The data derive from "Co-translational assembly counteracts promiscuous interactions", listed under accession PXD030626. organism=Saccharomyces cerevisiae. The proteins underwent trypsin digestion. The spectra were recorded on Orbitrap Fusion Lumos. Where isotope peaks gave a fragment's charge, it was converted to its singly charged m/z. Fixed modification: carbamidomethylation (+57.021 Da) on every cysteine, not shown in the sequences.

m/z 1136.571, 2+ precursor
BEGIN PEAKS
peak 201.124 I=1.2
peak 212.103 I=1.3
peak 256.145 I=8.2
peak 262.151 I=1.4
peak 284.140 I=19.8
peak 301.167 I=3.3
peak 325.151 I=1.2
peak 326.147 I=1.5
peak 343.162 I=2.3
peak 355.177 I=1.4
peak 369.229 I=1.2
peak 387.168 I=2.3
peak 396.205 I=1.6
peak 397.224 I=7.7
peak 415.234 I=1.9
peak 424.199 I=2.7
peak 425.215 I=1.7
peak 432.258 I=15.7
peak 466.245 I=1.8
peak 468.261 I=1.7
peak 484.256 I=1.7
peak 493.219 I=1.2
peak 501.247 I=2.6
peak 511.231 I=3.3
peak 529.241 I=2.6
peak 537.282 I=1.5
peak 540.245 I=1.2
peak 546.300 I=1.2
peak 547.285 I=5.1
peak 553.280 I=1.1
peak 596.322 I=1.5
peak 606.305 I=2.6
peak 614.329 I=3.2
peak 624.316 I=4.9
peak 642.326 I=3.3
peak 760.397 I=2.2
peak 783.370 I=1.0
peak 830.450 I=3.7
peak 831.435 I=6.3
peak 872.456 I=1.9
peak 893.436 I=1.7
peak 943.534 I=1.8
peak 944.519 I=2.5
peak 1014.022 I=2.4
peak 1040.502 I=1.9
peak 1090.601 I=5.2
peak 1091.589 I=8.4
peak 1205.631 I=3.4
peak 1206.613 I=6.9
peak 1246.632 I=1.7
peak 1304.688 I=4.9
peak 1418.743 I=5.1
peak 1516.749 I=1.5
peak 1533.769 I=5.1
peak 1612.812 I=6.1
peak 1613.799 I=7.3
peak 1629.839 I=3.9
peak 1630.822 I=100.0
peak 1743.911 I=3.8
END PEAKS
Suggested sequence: SSAPWLPNNVDFIANVN[Deamidated]GISR, good; alternatively SSAPWLPN[Deamidated]NVDFIANVNGISR, speculative
These differ only in where the modification sits.
Modifications: deamidation on N17
Share of listed intensity explained: 81%
Protein: Urea amidolyase (DUR1,2, P32528)
Location: 1550-1570
Taxon: Saccharomyces cerevisiae
Measured neutral mass: 2271.127 Da
Explained peaks, taking the likeliest candidate: 201.12 is IS internal; 212.10 is PN internal; 256.15 is PW-CO internal; 262.15 is y2; 284.14 is PW internal; 325.15 is b4-H2O; 326.15 is PNN internal; 343.16 is b4; 355.18 is APW internal; 397.22 is PWL internal; 415.23 is y4-NH3; 425.22 is PNNV internal; 432.26 is y4; 468.26 is APWL internal; 501.25 is a5; 511.23 is b5-H2O; 529.24 is b5; 540.25 is PNNVD internal; 546.30 is y10++; 547.29 is y5; 614.33 is a6; 624.32 is b6-H2O; 642.33 is b6; 760.40 is y7; 831.44 is y8; 872.46 is y16++; 944.52 is y9; 1014.02 is y18++; 1091.59 is y10; 1206.61 is y11; 1516.75 is y14-NH3; 1533.77 is y14; 1612.81 is y15-H2O; 1613.80 is y15-NH3; 1630.82 is y15; 1743.91 is y16